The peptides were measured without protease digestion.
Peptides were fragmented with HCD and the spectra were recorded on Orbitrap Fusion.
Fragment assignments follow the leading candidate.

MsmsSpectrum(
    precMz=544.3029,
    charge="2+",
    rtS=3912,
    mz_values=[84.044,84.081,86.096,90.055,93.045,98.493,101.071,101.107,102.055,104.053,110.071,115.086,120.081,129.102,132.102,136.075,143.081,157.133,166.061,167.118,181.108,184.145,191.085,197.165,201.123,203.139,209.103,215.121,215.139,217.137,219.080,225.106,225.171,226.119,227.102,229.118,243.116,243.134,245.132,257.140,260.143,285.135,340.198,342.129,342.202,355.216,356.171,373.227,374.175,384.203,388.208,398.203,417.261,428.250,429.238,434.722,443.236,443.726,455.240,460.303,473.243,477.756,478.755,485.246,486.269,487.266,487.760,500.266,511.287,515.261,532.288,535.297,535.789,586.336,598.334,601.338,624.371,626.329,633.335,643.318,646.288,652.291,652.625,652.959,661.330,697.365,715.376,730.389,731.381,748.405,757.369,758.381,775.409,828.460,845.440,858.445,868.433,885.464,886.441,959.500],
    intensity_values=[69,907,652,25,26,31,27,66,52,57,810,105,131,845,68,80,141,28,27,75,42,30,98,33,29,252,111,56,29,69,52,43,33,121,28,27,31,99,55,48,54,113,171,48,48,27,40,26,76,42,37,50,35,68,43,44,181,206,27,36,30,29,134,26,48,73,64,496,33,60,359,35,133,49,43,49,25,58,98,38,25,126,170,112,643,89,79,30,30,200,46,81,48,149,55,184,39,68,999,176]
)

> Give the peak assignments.
132.10 (y1 +I), 203.14 (y2 +A), 340.20 (y3 +H), 487.27 (y4 +F), 586.34 (y5 +V), 715.38 (y6 +E), 828.46 (y7 +L), 959.50 (y8 +M), 260.14 (b2 +KM), 373.23 (b3 +L), 601.34 (b5 +EV), 748.41 (b6 +F), 885.46 (b7 +H), 443.24 (b7²⁺), 478.76 (b8²⁺ +A), 697.37 (y6-H2O), 243.12 (b2-NH3), 355.22 (b3-H2O), 485.25 (b4-NH3), 730.39 (b6-H2O), 731.38 (b6-NH3), 868.43 (b7-NH3), 434.72 (b7-NH3²⁺), 101.11 (a1), 535.30 (precursor-H2O²⁺), 535.79 (precursor-NH3²⁺), 342.20 (internal LEV), 356.17 (internal FHA), 374.18 (internal MLE), 384.20 (internal VFH), 455.24 (internal VFHA), 473.24 (internal MLEV), 84.04 (Imm-E-H2O), 84.08 (Imm-K-NH3), 86.10 (Imm-L/I), 102.06 (Imm-E), 104.05 (Imm-M), 110.07 (Imm-H), 120.08 (Imm-F)

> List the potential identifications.
1. KMLEVFHAI | confident, 99%
Another precursor seems to contribute: RLFDEPQLA (2+), giving 90.06 (y1), 417.26 (b3), 428.25 (y4), 532.29 (b4), 661.33 (b5), 758.38 (b6), 886.44 (b7)